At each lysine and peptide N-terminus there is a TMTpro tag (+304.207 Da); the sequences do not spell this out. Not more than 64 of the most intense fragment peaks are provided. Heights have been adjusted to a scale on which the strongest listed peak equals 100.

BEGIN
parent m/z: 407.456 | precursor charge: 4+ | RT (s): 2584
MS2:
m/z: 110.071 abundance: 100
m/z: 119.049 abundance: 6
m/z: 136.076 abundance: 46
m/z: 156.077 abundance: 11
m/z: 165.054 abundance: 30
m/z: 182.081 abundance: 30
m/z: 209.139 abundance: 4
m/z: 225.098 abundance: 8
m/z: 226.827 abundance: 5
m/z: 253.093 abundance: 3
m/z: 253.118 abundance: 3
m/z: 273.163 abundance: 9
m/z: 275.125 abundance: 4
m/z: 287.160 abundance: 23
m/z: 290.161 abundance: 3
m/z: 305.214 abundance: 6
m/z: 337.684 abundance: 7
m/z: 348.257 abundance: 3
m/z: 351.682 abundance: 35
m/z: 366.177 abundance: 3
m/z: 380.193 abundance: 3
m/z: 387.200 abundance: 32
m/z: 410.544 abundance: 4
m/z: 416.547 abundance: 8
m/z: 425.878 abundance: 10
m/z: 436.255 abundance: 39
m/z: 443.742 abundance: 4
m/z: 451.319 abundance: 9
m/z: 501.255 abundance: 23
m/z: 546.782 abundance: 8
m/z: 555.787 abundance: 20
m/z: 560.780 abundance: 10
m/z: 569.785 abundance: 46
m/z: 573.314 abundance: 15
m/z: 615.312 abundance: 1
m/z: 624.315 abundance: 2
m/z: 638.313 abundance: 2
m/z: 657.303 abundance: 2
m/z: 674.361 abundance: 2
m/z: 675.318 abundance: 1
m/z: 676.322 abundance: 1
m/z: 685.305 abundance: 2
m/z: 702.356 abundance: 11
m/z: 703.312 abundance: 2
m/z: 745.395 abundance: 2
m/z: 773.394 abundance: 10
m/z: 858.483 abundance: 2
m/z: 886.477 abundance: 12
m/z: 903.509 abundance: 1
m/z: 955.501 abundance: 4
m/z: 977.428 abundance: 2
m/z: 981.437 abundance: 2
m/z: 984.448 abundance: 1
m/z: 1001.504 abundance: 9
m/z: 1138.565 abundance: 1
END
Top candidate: MHEALN(deam)HHVAY
Confidence in the match: almost certain, 99%
PTMs: deamidation on N6
Formula: C66[13C]7H108N18[15N]2O20S
Share of listed intensity explained: 77%
Cleavages seen: 10 of 10
Organism: Bdellovibrio bacteriovorus
Ion assignments: 110.071 imm. H; 569.785 b7^2+; 136.076 imm. Y; 436.255 b1; 351.682 b3^2+; 387.200 b4^2+; 182.081 y1; 287.160 b2^2+; 501.255 b6^2+; 573.314 b2; 886.477 b5; 702.356 b3; 773.394 b4; 425.878 b8^3+; 560.780 b7-18^2+; 1001.504 b6; 225.098 internal N(deam)H-28; 305.214 intact tag; 443.742 b5^2+; 275.125 internal HH; 366.177 internal LN(deam)H; 253.118 y2; 253.093 internal N(deam)H; 380.193 b7^3+; 638.313 b8^2+; 745.395 a4; 858.483 a5; 674.361 a3; 1138.565 b7

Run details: Proteins were proteolysed with trypsin. Source instrument: Orbitrap Fusion Lumos.